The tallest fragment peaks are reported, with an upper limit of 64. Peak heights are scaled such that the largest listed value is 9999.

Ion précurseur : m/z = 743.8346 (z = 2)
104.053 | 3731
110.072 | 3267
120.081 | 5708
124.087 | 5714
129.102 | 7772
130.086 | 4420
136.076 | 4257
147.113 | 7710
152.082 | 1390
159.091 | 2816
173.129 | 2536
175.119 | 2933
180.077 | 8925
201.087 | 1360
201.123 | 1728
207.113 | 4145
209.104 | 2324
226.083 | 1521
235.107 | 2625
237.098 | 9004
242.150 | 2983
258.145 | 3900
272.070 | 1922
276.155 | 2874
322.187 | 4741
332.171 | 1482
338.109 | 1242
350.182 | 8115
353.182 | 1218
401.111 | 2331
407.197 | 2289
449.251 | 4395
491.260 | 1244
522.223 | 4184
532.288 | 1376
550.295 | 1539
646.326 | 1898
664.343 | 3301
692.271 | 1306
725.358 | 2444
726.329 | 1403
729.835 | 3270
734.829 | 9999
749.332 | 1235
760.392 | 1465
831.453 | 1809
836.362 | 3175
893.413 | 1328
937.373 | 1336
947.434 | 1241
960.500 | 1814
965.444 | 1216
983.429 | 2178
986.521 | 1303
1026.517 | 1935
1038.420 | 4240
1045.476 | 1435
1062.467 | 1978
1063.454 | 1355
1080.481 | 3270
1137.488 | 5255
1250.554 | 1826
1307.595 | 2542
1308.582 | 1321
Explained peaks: y1 +K = 147.113 | y2 +E = 276.155 | y3 +M = 407.197 | y4 +D = 522.223 | y7 +NWD = 937.373 | y8 +T = 1038.420 | y9 +V = 1137.488 | y11 +GI = 1307.595 | b1 +[+42.0106]-H = 180.077 | b2 +G = 237.098 | b3 +I = 350.182 | b4 +V = 449.251 | b5 +T = 550.295 | b6 +N = 664.343 | b8 +WD = 965.444 | b9 +D = 1080.481 | y1-H2O = 129.102 | y1-NH3 = 130.086 | y2-H2O = 258.145 | b3-H2O = 332.171 | b5-H2O = 532.288 | b6-H2O = 646.326 | b8-H2O = 947.434 | b9-H2O = 1062.467 | b9-NH3 = 1063.454 | a1 = 152.082 | a2 = 209.104 | a3 = 322.187 | precursor-H2O++ = 734.829 | int VT-CO = 173.129 | int VT = 201.123 | Imm-M = 104.053 | Imm-H = 110.072 | Imm-W = 159.091
Call: [+42.0106]-HGIVTNWDDMEK
How sure: 0.99
Mods: acetylation on the N-terminus
Molecular formula: C64H95N17O22S
Calculated mass: 1485.6558 Da
Mass error: -0.8 ppm
Intensity explained: 65%
Backbone bonds with an ion: 10 of 11
Residues whose order the peaks leave open: W7-D8

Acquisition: Organism: Homo sapiens. Recorded for this sample: run type: fraction series; strain: Hep3B; material: cells; health: hepatocellular carcinoma; method: Q Exactive, data-dependent LC-MS/MS; fraction: fraction 2. The peptide ions were fragmented by HCD.